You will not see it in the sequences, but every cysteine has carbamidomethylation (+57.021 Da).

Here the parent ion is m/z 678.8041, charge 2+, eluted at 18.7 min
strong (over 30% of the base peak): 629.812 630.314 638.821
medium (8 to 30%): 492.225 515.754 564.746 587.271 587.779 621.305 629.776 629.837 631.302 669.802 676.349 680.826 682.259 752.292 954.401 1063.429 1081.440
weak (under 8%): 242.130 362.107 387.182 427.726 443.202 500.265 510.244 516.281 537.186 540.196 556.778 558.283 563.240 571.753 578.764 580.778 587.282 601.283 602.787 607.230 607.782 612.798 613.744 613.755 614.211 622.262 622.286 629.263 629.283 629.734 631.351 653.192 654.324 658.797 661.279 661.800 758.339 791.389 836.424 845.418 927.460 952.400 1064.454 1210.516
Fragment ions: 492.23: y4, 676.35: y6 +AI, 791.39: y7 +D, 564.75: y9(2+) +RT[+79.9663], 622.26: y10(2+) +D, 752.29: b6, 952.40: b8 +IS, 1081.44: b9 +E, 1210.52: b10 +E, 387.18: y3-H2O, 515.75: y9-H3PO4(2+), 613.76: y10-NH3(2+), 654.32: b6-H3PO4, 427.73: b8-H3PO4(2+), 1063.43: b9-H2O, 629.81: prec-H3PO4(2+), 669.80: prec-H2O(2+), 630.31: prec-H3PO4(2+) M+1
Sequence: IDRT[+79.9663]DAISEEK 0.99
Modifications: phosphorylation on T4
Monoisotopic mass: 1355.5970 Da
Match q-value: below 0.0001
Protein: Small COPII coat GTPase SAR1A (SAR1A, Q9NR31)
Residues: 136-146
Residues whose order the peaks leave open: R3-T4

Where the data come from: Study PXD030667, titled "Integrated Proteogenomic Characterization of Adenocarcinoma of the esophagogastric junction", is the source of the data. Organism of origin: Homo sapiens. The protease here was trypsin. The spectra were recorded on autoflex.